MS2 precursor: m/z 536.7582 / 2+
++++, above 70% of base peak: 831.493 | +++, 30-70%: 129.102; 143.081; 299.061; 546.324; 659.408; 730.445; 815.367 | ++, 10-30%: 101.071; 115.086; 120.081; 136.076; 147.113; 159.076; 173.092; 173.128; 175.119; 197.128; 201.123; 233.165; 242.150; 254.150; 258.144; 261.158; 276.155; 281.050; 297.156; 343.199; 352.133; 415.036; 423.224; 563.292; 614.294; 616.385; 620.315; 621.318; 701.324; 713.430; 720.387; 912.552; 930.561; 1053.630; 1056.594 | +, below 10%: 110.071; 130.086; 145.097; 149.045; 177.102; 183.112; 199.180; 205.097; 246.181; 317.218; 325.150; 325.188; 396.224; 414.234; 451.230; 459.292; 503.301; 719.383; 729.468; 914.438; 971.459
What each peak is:
y(1) +R 175.119
y(3) +FE 451.230
y(4) +Y 614.294
y(5) +S 701.324
y(6) +N 815.367
y(7) +V 914.438
y(8) +G 971.459
b(2) +TG 159.076
b(3) +V 258.144
immonium F 120.081
immonium Y 136.076
Best candidate: TGVNSYFER
ID confidence: firm
Other contenders: n/a
Mods: none
Calculated monoisotopic mass: 1071.4985 Da
Precursor mass error: +3.1 ppm
Bonds covered: 7 of 8
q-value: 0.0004

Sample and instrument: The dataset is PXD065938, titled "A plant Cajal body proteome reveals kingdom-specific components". Sampled organism(s): Nicotiana benthamiana. Recorded for this sample: material: leaf nuclear fractions and isolated Cajal bodies; extract: fluorescence-activated sorted nuclei and particles, crosslink reversed; method: label-free, Orbitrap Exploris 480, top20 HCD; pooled peak list. The protease here was trypsin. Peaks come from MaxQuant's processed lists, in which most multiply charged fragments are given as 1+.